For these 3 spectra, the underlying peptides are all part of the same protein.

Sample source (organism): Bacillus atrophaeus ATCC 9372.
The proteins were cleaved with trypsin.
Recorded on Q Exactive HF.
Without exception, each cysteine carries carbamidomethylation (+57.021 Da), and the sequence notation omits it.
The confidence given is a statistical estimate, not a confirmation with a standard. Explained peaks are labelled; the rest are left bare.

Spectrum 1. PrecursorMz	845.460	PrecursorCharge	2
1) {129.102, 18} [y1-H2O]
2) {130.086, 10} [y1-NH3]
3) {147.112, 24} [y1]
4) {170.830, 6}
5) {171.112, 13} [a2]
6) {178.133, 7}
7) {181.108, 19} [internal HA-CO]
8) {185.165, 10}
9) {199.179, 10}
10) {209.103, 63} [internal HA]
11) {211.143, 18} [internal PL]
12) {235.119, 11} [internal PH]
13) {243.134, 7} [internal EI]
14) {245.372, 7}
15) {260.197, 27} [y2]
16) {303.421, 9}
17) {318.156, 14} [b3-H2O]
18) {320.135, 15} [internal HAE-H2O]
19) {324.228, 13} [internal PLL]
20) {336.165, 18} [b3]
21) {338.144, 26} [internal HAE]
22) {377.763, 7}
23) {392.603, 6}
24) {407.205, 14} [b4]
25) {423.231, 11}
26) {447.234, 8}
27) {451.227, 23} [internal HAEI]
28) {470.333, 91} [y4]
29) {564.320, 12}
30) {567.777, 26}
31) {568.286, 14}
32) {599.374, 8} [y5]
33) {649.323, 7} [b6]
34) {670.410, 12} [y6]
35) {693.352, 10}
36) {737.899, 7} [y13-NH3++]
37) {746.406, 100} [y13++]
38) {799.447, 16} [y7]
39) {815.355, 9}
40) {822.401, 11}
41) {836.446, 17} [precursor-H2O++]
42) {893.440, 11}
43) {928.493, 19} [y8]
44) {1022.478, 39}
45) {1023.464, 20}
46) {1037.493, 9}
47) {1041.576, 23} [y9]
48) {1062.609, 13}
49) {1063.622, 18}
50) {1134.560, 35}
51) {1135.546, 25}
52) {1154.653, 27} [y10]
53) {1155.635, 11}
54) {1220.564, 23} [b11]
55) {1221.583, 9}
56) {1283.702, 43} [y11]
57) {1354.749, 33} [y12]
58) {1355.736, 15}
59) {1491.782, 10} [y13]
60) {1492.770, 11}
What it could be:
* TPHAEILEEAEPLLK, 0.99

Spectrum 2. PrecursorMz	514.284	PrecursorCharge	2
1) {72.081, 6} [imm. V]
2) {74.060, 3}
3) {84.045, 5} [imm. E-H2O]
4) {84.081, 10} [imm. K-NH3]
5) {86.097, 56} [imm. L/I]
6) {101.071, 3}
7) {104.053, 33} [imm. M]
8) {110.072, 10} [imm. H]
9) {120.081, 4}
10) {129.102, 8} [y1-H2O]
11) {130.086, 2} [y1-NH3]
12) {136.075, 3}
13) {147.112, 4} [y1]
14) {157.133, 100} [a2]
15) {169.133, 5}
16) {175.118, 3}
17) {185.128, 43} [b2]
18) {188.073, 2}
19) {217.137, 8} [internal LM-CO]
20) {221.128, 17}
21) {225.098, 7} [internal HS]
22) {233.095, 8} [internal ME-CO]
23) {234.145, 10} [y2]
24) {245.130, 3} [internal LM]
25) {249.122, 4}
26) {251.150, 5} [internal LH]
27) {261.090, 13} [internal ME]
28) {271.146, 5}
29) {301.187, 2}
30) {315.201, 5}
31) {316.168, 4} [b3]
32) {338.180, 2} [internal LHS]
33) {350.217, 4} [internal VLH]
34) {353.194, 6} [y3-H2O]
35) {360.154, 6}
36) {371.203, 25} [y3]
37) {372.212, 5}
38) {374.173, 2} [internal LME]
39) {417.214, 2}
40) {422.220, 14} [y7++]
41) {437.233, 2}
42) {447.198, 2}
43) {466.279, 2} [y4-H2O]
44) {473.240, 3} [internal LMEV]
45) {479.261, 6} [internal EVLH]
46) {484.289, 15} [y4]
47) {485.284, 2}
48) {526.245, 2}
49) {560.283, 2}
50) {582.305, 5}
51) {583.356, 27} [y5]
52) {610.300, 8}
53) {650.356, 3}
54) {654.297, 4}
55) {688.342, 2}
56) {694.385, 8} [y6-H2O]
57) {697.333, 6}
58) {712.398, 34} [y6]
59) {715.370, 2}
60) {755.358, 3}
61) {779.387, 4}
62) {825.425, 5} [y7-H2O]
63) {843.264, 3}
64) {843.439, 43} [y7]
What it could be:
* ALMEVLHSK, 0.99

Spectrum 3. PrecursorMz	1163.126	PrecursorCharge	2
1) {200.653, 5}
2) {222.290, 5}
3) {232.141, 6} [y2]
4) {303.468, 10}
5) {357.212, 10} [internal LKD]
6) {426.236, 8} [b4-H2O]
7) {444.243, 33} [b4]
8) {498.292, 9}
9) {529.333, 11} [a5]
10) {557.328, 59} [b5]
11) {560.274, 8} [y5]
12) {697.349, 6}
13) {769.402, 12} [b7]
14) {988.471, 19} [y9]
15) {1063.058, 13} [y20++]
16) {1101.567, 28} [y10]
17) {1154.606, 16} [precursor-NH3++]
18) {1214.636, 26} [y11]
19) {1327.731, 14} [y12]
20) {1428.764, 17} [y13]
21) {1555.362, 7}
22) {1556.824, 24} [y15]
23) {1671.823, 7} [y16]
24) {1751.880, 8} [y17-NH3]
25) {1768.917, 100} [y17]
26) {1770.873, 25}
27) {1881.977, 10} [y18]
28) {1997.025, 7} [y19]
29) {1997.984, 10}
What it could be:
* SLKDLPDGATIILTNNVAEQGR, 0.99

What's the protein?
Lipoprotein (BATR1942_14285, A0ABN3ZES5).

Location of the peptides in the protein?
TPHAEILEEAEPLLK (38-52), SLKDLPDGATIILTNNVAEQGR (121-142), ALMEVLHSK (245-253).

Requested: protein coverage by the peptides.
46 of 272 residues, which is 17%.